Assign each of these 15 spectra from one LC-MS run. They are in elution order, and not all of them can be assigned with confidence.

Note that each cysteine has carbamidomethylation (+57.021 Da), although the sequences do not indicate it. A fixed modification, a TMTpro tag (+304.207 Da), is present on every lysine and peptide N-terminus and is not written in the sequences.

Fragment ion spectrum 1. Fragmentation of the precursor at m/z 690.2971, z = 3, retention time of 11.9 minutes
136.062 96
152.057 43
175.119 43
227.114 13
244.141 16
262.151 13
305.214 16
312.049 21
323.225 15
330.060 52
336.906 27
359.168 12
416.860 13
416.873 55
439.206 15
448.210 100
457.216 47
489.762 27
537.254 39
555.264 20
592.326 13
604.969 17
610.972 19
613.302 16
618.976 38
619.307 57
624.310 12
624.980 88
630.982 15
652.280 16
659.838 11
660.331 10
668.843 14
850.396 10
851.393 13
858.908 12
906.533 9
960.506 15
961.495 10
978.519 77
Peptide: SRESVDS[+79.9663]RDS[+79.9663]SHSR (doubtful, 30%) or SRESVDS[+79.9663]RDSSHS[+79.9663]R (doubtful, 25%) or SRESVDS[+79.9663]RDSS[+79.9663]HSR (doubtful, 15%)
Localization is not certain.
Precursor neutral mass: 2067.869 Da
Fragment annotation under the best match: [(175.12, "y1"), (244.14, "y2-H2O"), (262.15, "y2"), (305.21, "tag ion"), (489.76, "b6 2+"), (555.26, "y5-H3PO4"), (659.84, "b9-H3PO4 2+"), (960.51, "b6-H2O"), (961.50, "b6-NH3"), (978.52, "b6")]

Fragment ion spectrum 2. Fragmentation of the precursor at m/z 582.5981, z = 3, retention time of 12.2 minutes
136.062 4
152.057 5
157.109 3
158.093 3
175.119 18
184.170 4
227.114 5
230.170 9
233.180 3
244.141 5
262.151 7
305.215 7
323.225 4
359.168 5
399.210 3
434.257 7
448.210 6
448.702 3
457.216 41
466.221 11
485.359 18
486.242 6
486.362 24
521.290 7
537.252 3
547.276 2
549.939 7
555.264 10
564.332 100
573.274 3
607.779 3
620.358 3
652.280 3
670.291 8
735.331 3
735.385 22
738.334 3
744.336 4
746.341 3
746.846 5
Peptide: ESVDSRDS[+79.9663]SHSR (leaning, 80%) or ESVDS[+79.9663]RDSSHSR (doubtful, 10%) or ESVDSRDSS[+79.9663]HSR (doubtful, 5%)
Localization is not certain.
Precursor neutral mass: 1744.772 Da
Fragment annotation under the best match: [(157.11, "y1-H2O"), (158.09, "y1-NH3"), (175.12, "y1"), (244.14, "y2-H2O"), (262.15, "y2"), (305.22, "tag ion"), (359.17, "internal DSR"), (399.21, "y3"), (434.26, "b1"), (457.22, "y8-H3PO4 2+"), (486.24, "y4"), (521.29, "b2"), (547.28, "b7 2+"), (549.94, "precursor-H3PO4 3+"), (555.26, "y5-H3PO4"), (607.78, "y11-H3PO4 2+"), (620.36, "b3"), (670.29, "y6-H3PO4"), (735.39, "b4")]

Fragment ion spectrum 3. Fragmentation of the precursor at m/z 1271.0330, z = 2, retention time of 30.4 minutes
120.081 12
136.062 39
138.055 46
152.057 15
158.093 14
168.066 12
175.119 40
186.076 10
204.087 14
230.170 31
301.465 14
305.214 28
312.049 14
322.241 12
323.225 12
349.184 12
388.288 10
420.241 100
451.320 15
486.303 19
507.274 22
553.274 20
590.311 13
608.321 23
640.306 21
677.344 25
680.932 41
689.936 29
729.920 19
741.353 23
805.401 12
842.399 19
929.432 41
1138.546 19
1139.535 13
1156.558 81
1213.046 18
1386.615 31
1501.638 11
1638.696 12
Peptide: DSTS[+79.9663]QHDDDNISTTSGFSSR (fairly confident, 90%)
Chemical formula: C92[13C]7H155N28[15N]2O46P
Precursor error: -4.3 ppm
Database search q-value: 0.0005
Precursor neutral mass: 2540.051 Da
Order not fixed by the main ion series: S4-Q5, N10-I11, G16-F17
Fragment annotation: [(120.08, "imm(F)"), (158.09, "y1-NH3"), (175.12, "y1"), (305.21, "tag ion"), (349.18, "y3"), (420.24, "b1"), (507.27, "b2"), (553.27, "y5"), (590.31, "b3-H2O"), (608.32, "b3"), (640.31, "y6"), (677.34, "b4-H3PO4"), (741.35, "y7"), (805.40, "b5-H3PO4"), (842.40, "y8"), (929.43, "y9"), (1138.55, "y11-H2O"), (1139.54, "y11-NH3"), (1156.56, "y11"), (1386.62, "y13"), (1501.64, "y14"), (1638.70, "y15")]

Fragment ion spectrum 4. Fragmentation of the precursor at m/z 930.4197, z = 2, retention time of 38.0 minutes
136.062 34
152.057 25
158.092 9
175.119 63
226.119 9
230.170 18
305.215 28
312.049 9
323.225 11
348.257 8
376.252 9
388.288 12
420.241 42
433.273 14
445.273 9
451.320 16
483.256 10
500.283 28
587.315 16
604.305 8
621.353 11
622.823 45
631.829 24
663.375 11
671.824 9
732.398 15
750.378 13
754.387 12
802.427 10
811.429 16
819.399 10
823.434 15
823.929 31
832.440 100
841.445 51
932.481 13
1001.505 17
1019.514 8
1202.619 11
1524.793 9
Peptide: DSRS[+79.9663]LS[+79.9663]YSPVER (tentative, 55%) or DS[+79.9663]RSLS[+79.9663]YSPVER (tentative, 40%)
Localization is not certain.
Precursor neutral mass: 1858.825 Da
Fragment annotation under the best match: [(158.09, "y1-NH3"), (175.12, "y1"), (305.22, "tag ion"), (420.24, "b1"), (483.26, "y4-NH3"), (500.28, "y4"), (587.32, "y5"), (663.38, "b3"), (732.40, "b4-H3PO4"), (750.38, "y6"), (819.40, "y7-H3PO4"), (932.48, "y8-H3PO4")]

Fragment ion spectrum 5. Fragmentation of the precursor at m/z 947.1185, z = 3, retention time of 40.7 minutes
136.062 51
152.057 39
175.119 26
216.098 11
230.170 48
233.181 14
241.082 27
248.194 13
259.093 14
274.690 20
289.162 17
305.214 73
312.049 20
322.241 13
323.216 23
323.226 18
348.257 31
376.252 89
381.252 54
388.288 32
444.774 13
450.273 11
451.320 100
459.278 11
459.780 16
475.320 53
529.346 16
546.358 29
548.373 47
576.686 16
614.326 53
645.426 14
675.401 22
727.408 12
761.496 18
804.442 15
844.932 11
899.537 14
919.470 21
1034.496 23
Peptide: LQVPGGDS[+79.9663]DEETKT[+79.9663]PSASPR (tentative, 45%) or LQVPGGDS[+79.9663]DEET[+79.9663]KTPSASPR (doubtful, 5%) or LQVPGGDSDEET[+79.9663]KT[+79.9663]PSASPR (doubtful, 5%)
Localization is not certain.
Precursor neutral mass: 2838.334 Da
Fragment annotation under the best match: [(175.12, "y1"), (305.21, "tag ion"), (546.36, "b2"), (614.33, "y6"), (645.43, "b3")]

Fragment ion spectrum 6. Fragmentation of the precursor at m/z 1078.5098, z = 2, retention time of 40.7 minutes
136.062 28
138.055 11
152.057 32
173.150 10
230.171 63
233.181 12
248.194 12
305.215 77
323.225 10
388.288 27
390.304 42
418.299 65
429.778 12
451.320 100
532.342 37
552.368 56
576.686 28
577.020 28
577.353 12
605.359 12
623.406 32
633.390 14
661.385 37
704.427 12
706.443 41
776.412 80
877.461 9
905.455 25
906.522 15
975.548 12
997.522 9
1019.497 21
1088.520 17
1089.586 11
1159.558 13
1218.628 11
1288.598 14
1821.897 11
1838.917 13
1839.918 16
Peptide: LNEDENS[+79.9663]AEM[+15.9949]ATK (confident, 99%)
Chemical formula: C73[13C]14H145N18[15N]4O36PS
Precursor error: +2.3 ppm
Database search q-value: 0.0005
Precursor neutral mass: 2155.005 Da
Order not fixed by the main ion series: S7-M10
Fragment annotation: [(305.22, "tag ion"), (390.30, "a1"), (418.30, "b1"), (451.32, "y1"), (532.34, "b2"), (552.37, "y2"), (623.41, "y3"), (633.39, "a3"), (661.39, "b3"), (706.44, "y4-CH4SO"), (776.41, "b4"), (877.46, "a5"), (905.46, "b5"), (906.52, "y6-CH4SO"), (1019.50, "b6"), (1088.52, "b7-H3PO4"), (1159.56, "b8-H3PO4"), (1288.60, "b9-H3PO4")]

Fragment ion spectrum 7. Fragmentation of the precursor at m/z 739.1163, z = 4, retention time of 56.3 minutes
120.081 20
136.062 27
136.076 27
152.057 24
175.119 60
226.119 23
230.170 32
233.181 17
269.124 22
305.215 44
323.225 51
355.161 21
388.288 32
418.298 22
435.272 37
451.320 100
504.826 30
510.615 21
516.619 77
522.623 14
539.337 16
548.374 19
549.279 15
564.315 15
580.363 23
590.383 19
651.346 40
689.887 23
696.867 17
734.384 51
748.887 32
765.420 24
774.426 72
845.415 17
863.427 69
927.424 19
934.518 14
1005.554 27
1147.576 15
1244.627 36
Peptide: RKDS[+79.9663]NGPSDPGGGIEM[+15.9949]SEFIR (leaning, 75%) or RKDSNGPS[+79.9663]DPGGGIEM[+15.9949]SEFIR (doubtful, 10%)
Localization is not certain.
Precursor neutral mass: 2952.436 Da
Fragment annotation under the best match: [(120.08, "imm(F)"), (175.12, "y1"), (269.12, "internal NGP"), (305.22, "tag ion"), (435.27, "y3"), (504.83, "b3 2+"), (539.34, "b4-H3PO4 2+"), (564.32, "y4"), (651.35, "y5"), (734.38, "y6-CH4SO"), (774.43, "b9-H3PO4 2+"), (863.43, "b10-NH3 2+"), (927.42, "y7"), (1147.58, "y11-CH4SO"), (1244.63, "y12-CH4SO")]

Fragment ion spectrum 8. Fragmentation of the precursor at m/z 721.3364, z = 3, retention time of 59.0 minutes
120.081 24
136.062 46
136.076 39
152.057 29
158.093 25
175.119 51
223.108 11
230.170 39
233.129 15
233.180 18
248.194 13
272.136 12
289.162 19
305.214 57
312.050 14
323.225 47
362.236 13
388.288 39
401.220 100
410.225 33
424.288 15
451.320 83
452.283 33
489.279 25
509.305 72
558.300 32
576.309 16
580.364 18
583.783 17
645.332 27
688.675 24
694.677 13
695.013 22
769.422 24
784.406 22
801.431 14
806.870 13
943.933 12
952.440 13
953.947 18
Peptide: FGPYESYDS[+79.9663]RSSLGGR (leaning, 65%) or FGPYESYDSRS[+79.9663]SLGGR (doubtful, 25%)
Localization is not certain.
Precursor neutral mass: 2160.987 Da
Fragment annotation under the best match: [(120.08, "imm(F)"), (136.08, "imm(Y)"), (158.09, "y1-NH3"), (175.12, "y1"), (272.14, "y3-NH3"), (289.16, "y3"), (305.21, "tag ion"), (401.22, "y8-H3PO4 2+"), (424.29, "a1"), (452.28, "b1"), (489.28, "y5"), (509.31, "b2"), (558.30, "y6-H2O"), (576.31, "y6"), (583.78, "y11-H3PO4 2+"), (688.68, "precursor-H3PO4 3+"), (769.42, "b4"), (801.43, "y8-H3PO4"), (806.87, "y15-H3PO4 2+")]

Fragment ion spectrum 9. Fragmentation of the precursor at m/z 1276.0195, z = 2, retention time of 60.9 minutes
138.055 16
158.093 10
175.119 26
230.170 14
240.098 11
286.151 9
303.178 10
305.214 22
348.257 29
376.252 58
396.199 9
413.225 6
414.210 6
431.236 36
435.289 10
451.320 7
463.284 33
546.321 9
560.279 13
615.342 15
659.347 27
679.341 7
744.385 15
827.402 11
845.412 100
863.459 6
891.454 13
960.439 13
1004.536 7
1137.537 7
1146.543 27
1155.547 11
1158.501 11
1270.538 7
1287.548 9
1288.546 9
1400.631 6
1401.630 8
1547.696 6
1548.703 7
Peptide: ASM[+15.9949]S[+79.9663]EFLES[+79.9663]EDGEVEQQR (confident, 98%)
Chemical formula: C92[13C]7H158N24[15N]2O46P2S
Precursor error: +1.9 ppm
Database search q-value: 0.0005
Precursor neutral mass: 2550.024 Da
Order not fixed by the main ion series: M3-E10, G12-E13
Fragment annotation: [(158.09, "y1-NH3"), (175.12, "y1"), (286.15, "y2-NH3"), (303.18, "y2"), (305.21, "tag ion"), (348.26, "a1"), (376.25, "b1"), (413.23, "y3-H2O"), (414.21, "y3-NH3"), (431.24, "y3"), (435.29, "a2"), (463.28, "b2"), (546.32, "b3-CH4SO"), (560.28, "y4"), (659.35, "y5"), (679.34, "b4-H3PO4"), (827.40, "y7-H2O"), (845.41, "y7"), (960.44, "y8"), (1158.50, "y10-H3PO4"), (1287.55, "y11-H3PO4"), (1288.55, "y11-H3PO4 13C"), (1400.63, "y12-H3PO4"), (1401.63, "y12-H3PO4 13C"), (1547.70, "y13-H3PO4"), (1548.70, "y13-H3PO4 13C")]

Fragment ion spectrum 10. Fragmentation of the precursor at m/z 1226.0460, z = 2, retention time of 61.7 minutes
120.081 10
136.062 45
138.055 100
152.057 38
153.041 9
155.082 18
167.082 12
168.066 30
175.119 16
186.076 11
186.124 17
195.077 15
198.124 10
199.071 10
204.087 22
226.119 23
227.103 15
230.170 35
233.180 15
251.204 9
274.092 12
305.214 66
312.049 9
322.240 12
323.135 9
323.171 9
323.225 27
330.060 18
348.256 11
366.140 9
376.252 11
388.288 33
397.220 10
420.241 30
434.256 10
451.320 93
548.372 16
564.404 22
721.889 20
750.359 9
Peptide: DSS[+79.9663]SSGS[+79.9663]GSDNDVEVIK (doubtful, 15%) or DSS[+79.9663]SSGSGS[+79.9663]DNDVEVIK (doubtful, 15%) or DS[+79.9663]SSSGS[+79.9663]GSDNDVEVIK (doubtful, 10%) or DS[+79.9663]SSSGSGS[+79.9663]DNDVEVIK (doubtful, 10%)
Localization is not certain.
Precursor neutral mass: 2450.077 Da
Fragment annotation under the best match: [(305.21, "tag ion"), (420.24, "b1"), (451.32, "y1"), (564.40, "y2"), (750.36, "b5-H3PO4")]

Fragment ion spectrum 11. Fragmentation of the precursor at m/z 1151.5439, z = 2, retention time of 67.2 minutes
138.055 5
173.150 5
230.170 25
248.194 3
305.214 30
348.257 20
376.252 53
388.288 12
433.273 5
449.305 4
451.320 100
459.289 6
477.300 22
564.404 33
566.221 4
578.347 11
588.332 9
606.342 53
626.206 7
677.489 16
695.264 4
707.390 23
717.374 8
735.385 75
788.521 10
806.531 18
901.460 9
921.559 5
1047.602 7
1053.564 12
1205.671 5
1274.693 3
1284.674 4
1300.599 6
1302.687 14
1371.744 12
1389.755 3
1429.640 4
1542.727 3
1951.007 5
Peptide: ATEEPS[+79.9663]GTGS[+79.9663]DELIK (fairly confident, 85%) or ATEEPS[+79.9663]GT[+79.9663]GSDELIK (doubtful, 15%)
Localization is not certain.
Chemical formula: C79[13C]14H156N18[15N]4O40P2
Precursor error: +2.5 ppm
Precursor neutral mass: 2301.073 Da
Order not fixed by the main ion series: P5-S10
Fragment annotation under the best match: [(305.21, "tag ion"), (348.26, "a1"), (376.25, "b1"), (449.31, "a2"), (451.32, "y1"), (459.29, "b2-H2O"), (477.30, "b2"), (564.40, "y2"), (578.35, "a3"), (588.33, "b3-H2O"), (606.34, "b3"), (677.49, "y3"), (707.39, "a4"), (717.37, "b4-H2O"), (735.39, "b4"), (788.52, "y4-H2O"), (806.53, "y4"), (901.46, "b6-H3PO4"), (921.56, "y5"), (1047.60, "y7-H3PO4"), (1205.67, "y9-H3PO4")]

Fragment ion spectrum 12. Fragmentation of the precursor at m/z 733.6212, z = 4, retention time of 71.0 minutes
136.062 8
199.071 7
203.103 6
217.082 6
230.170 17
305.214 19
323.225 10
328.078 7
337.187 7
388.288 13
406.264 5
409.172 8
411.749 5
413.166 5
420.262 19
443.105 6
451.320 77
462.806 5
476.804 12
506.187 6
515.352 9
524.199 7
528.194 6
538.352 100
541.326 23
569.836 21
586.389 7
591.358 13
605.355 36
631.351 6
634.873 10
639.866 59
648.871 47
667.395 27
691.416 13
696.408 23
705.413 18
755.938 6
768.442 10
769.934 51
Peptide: RQLHIEGASLELS[+79.9663]DDDTESK (fairly confident, 95%)
Chemical formula: C108[13C]14H202N29[15N]4O47P
Precursor error: +1.3 ppm
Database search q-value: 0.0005
Precursor neutral mass: 2930.456 Da
Order not fixed by the main ion series: R1-H4, L12-D16
Fragment annotation: [(199.07, "internal DT-H2O"), (217.08, "internal DT"), (305.21, "tag ion"), (411.75, "b4-NH3 2+"), (420.26, "b4 2+"), (451.32, "y1"), (476.80, "b5 2+"), (538.35, "y2"), (541.33, "b6 2+"), (569.84, "b7 2+"), (605.36, "b8 2+"), (639.87, "b9-H2O 2+"), (648.87, "b9 2+"), (667.40, "y3"), (696.41, "b10-H2O 2+"), (705.41, "b10 2+"), (768.44, "y4"), (769.93, "b11 2+")]

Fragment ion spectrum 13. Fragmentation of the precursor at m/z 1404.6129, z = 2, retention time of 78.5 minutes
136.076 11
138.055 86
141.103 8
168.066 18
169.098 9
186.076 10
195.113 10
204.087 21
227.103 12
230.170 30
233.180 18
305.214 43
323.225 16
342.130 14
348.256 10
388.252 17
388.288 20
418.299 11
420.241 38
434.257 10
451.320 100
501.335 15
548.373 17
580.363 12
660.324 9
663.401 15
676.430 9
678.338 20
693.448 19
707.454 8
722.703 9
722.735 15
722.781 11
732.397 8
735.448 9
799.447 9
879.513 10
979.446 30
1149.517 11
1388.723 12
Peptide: DSGNWDTSGS[+79.9663]ELS[+79.9663]EGELEK (doubtful, 25%) or DSGNWDTS[+79.9663]GSELS[+79.9663]EGELEK (doubtful, 20%) or DSGNWDT[+79.9663]SGSELS[+79.9663]EGELEK (doubtful, 20%) or DSGNWDTS[+79.9663]GS[+79.9663]ELSEGELEK (doubtful, 10%)
Localization is not certain.
Precursor neutral mass: 2807.211 Da
Fragment annotation under the best match: [(305.21, "tag ion"), (420.24, "b1"), (451.32, "y1"), (580.36, "y2"), (660.32, "b4-H2O"), (678.34, "b4"), (693.45, "y3"), (879.51, "y5"), (979.45, "b6"), (1149.52, "b8-H2O")]

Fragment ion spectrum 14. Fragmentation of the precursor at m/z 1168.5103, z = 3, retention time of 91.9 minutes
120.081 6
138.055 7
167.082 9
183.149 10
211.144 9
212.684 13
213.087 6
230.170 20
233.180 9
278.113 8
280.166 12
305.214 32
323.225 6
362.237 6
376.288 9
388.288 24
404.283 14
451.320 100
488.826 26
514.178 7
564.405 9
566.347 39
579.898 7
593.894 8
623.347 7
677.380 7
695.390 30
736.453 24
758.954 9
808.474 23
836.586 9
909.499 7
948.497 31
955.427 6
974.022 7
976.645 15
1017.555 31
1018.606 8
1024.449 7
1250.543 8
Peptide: GFNGCDS[+79.9663]PEPDGEDSLEQS[+79.9663]PLLEDK (leaning, 75%) or GFNGCDS[+79.9663]PEPDGEDS[+79.9663]LEQSPLLEDK (doubtful, 10%)
Localization is not certain.
Precursor neutral mass: 3502.509 Da
Fragment annotation under the best match: [(120.08, "imm(F)"), (305.21, "tag ion"), (362.24, "b1"), (451.32, "y1"), (514.18, "internal PDGED"), (566.35, "y2"), (623.35, "b3"), (677.38, "y3-H2O"), (695.39, "y3"), (808.47, "y4"), (955.43, "b6"), (1018.61, "y6"), (1024.45, "b7-H3PO4"), (1250.54, "b9-H3PO4")]

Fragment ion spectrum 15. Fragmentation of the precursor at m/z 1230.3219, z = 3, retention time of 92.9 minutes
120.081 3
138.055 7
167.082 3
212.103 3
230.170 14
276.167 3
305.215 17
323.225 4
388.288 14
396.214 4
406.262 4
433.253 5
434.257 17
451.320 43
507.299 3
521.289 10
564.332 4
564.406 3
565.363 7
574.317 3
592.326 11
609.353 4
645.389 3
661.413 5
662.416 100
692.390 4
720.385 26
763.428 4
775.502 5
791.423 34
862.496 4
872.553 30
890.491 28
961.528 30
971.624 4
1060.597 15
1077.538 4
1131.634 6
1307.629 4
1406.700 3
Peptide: ESAQAVAVALS[+79.9663]PKESSEDTEVPLPNK (tentative, 50%) or ESAQAVAVALSPKES[+79.9663]SEDTEVPLPNK (doubtful, 15%) or ESAQAVAVALSPKESS[+79.9663]EDTEVPLPNK (doubtful, 15%) or ESAQAVAVALSPKESSEDT[+79.9663]EVPLPNK (doubtful, 15%)
Localization is not certain.
Precursor neutral mass: 3687.944 Da
Fragment annotation under the best match: [(212.10, "internal PN"), (305.22, "tag ion"), (406.26, "a1"), (434.26, "b1"), (451.32, "y1"), (521.29, "b2"), (564.33, "a3"), (565.36, "y2"), (574.32, "b3-H2O"), (592.33, "b3"), (645.39, "y3-NH3"), (662.42, "y3"), (692.39, "a4"), (720.39, "b4"), (763.43, "a5"), (775.50, "y4"), (791.42, "b5"), (862.50, "a6"), (872.55, "y5"), (890.49, "b6"), (961.53, "b7"), (971.62, "y6"), (1060.60, "b8"), (1131.63, "b9")]

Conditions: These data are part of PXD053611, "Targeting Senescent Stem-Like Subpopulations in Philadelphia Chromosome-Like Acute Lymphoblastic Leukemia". Sample species: Mus musculus. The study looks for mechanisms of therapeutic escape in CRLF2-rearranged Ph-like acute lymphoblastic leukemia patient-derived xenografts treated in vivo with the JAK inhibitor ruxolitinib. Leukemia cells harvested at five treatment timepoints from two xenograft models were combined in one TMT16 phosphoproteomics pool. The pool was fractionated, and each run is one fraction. Sample details: run type: fraction series; material: leukemia cells from xenograft; health: CRLF2-rearranged Ph-like B-cell acute lymphoblastic leukemia; treatment: ruxolitinib in vivo; extract: TiO2 phosphopeptide enrichment; mixed channels: ruxolitinib 0, 3, 7, 28, 56 days in two xenograft models; fraction: 7. Protein digestion was performed with trypsin. Peptides were fragmented with HCD and the spectra were recorded on Q Exactive HF.